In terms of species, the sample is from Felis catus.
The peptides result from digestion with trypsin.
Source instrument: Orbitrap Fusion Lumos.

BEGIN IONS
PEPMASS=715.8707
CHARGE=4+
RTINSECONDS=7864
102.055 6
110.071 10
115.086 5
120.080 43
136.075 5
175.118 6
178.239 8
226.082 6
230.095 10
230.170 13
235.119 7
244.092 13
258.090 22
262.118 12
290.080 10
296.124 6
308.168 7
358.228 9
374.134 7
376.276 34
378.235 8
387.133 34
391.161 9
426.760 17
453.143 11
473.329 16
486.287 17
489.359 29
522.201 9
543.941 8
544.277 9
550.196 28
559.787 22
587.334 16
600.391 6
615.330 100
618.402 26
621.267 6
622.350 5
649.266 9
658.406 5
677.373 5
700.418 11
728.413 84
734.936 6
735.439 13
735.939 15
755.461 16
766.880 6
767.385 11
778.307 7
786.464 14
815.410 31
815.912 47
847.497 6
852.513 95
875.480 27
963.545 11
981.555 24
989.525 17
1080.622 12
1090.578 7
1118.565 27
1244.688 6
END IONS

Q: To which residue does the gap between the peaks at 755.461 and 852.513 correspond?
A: Subtraction gives 97.052, which matches the residue mass of proline (P) (97.053).

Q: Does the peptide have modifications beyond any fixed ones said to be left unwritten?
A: Yes, report a TMT 6/10/11-plex tag on the N-terminus, carbamidomethylation on C11 and a TMT 6/10/11-plex tag on K20.

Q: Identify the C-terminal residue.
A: It is lysine (K).

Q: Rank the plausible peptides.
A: (+229.16)-GAQEIFNELPC(+57.02)EYVEPHELK(+229.16)
Confidence: very strong, 99%

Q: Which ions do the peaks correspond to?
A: 102.055 immonium E, 110.071 immonium H, 120.080 immonium F, 136.075 immonium Y, 226.082 int NE-H2O, 230.095 int PC(+57.02)-CO, 230.170 tag ion, 235.119 int PH, 244.092 int NE, 258.090 int PC(+57.02), 262.118 int FN, 290.080 int C(+57.02)E, 358.228 b2, 376.276 y1, 378.235 y4^2, 387.133 int PC(+57.02)E, 391.161 int FNE, 426.760 y5^2, 453.143 int C(+57.02)EY, 486.287 b3, 489.359 y2, 543.941 y11^3, 544.277 y11^3 iso1, 550.196 int PC(+57.02)EY, 587.334 a4, 600.391 y3-H2O, 615.330 b4, 618.402 y3, 622.350 y8^2, 649.266 int PC(+57.02)EYV, 700.418 a5, 728.413 b5, 755.461 y4, 766.880 y10^2, 767.385 y10^2 iso1, 778.307 int PC(+57.02)EYVE, 815.410 y11^2, 815.912 y11^2 iso1, 852.513 y5, 875.480 b6, 963.545 y6-H2O, 981.555 y6, 989.525 b7, 1080.622 y7, 1090.578 a8, 1118.565 b8

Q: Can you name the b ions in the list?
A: b2, b3, b4, b5, b6, b7 and b8.